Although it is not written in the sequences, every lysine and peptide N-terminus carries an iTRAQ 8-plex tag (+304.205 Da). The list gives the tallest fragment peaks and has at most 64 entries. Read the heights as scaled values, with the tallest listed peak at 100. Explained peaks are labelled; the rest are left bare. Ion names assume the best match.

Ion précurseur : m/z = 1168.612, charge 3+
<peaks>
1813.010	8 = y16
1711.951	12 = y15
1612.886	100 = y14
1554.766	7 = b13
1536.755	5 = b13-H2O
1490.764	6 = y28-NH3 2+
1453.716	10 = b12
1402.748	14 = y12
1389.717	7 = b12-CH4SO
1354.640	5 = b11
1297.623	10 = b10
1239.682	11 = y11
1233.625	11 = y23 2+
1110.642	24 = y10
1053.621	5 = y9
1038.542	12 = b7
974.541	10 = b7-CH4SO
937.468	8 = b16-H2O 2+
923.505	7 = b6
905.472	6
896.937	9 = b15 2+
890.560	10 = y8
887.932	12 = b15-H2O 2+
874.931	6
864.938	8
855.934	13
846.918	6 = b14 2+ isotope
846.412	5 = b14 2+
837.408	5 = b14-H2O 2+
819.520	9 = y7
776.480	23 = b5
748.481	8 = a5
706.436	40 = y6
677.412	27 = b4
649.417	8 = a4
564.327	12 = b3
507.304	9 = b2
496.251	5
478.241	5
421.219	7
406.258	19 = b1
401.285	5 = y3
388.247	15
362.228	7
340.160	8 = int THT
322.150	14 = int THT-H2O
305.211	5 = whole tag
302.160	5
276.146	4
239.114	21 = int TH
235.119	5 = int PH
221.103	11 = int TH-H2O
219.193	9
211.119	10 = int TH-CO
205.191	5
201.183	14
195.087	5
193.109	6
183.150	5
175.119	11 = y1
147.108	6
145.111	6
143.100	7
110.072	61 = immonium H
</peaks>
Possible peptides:
#1 TTGIVM(+15.99)DSGDGVTHTVPIYEGYALPHAILR (99%)
Elemental formula: C149[13C]7H247N40[15N]O48S
Calculated monoisotopic mass: 3502.8073 Da
Cleavages seen: 23 of 29
Observed mass: 3502.814 Da
Residues whose order the peaks leave open: S8-D10, P17-I18, P25-A27

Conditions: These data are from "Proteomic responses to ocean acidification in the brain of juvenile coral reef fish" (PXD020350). Sample organism: Acanthochromis polyacanthus. Whole brain proteins from AllPrep flow-through, acetone precipitated, urea lysis, trypsin digestion, Sep-Pak desalting, iTRAQ 8-plex labelling of pooled samples, SCX fractionation into 15 fractions, nanoLC-MS/MS on Q Exactive HF, positive mode, top-10 HCD, three technical replicates. The sample: material: whole brain; time: juvenile, 5 weeks old; extract: protein, tryptic peptides, SCX fractionated; mixed channels: control and elevated CO2 (short-term, long-term, inter-generational) for sensitive and tolerant parental phenotypes. The sample was digested using trypsin. Instrument used: Q Exactive HF.